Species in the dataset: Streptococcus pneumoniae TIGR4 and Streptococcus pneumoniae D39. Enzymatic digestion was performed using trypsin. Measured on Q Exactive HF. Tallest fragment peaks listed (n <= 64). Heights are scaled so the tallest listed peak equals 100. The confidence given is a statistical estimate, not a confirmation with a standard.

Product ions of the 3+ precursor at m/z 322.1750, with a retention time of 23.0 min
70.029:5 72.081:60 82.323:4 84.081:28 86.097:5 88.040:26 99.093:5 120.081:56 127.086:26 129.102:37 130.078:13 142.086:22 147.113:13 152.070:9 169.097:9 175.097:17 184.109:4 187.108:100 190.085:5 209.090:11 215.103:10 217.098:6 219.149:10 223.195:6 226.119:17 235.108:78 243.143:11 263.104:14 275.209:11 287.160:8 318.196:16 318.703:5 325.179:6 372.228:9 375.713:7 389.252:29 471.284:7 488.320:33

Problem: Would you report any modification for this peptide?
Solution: No modification to report.

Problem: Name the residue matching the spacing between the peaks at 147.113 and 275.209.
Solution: The residue matching the gap of 128.096 is lysine (K), residue mass 128.095.

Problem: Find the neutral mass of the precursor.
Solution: 963.503 Da, i.e. (m/z − 1.00728) × 3.

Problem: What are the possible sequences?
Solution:
1) DVDFVNKK: 99%

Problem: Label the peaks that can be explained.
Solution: y1 at 147.113 | y2 at 275.209 | y3 at 389.252 | y4 at 488.320 | y5(2+) at 318.196 | y6(2+) at 375.713 | b2 at 215.103 | y1-H2O at 129.102 | y3-NH3 at 372.228 | a1 at 88.040 | a2 at 187.108 | int. DF-CO at 235.108 | int. DF at 263.104 | V immonium at 72.081 | K-NH3 immonium at 84.081 | F immonium at 120.081

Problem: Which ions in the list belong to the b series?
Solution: b2.

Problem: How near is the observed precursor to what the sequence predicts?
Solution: The calculated m/z is 322.1748, so the error is +0.6 ppm.

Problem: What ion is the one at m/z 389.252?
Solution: You are looking at y3 at m/z 389.252, which corresponds to the last 3 residues (NKK), charge 1+.